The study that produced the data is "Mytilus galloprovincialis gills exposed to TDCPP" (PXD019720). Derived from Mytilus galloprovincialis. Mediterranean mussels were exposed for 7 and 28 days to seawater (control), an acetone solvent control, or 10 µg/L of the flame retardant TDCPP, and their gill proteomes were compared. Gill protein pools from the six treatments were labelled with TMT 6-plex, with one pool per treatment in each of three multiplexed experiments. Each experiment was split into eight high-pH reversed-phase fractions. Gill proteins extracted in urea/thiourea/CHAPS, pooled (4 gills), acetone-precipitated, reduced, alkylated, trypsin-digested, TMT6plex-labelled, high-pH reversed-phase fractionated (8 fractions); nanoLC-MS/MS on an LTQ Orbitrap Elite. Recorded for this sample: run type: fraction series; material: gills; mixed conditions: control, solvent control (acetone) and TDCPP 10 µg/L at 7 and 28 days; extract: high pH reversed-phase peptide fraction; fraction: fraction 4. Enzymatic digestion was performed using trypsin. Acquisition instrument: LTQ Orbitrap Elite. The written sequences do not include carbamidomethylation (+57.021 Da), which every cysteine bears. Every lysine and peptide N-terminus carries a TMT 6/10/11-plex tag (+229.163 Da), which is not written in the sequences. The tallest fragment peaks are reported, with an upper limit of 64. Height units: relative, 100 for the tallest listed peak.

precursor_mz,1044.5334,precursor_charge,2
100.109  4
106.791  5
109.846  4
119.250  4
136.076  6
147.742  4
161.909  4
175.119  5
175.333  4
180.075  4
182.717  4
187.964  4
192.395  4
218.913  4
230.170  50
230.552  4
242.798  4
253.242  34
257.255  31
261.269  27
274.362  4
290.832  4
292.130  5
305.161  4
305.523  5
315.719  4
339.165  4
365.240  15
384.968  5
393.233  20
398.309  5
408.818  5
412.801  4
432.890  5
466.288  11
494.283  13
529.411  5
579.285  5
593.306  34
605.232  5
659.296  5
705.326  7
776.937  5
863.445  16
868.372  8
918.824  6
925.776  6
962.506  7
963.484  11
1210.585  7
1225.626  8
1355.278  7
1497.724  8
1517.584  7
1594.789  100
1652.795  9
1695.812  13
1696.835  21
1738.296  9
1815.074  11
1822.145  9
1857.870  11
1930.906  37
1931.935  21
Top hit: YTPTGNVYQIEPSSFR (prob. 99%)
Mass error: -0.2 ppm
Bonds covered: 8 of 15
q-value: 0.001
Precursor neutral mass: 2087.052 Da
Order not fixed by the main ion series: T4-N6, Q9-E11, P12-F15
Annotated peaks: y1 +R 175.119 | y5 593.306 | y8 +QIE 963.484 | y10 +VY 1225.626 | y13 +TGN 1497.724 | y14 +P 1594.789 | y15 +T 1695.812 | b1 +Y 393.233 | b2 +T 494.283 | b6 863.445 | b7 +V 962.506 | y2-NH3 305.161 | y6-NH3 705.326 | a1 365.240 | a2 466.288 | Imm-Y 136.076 | whole tag 230.170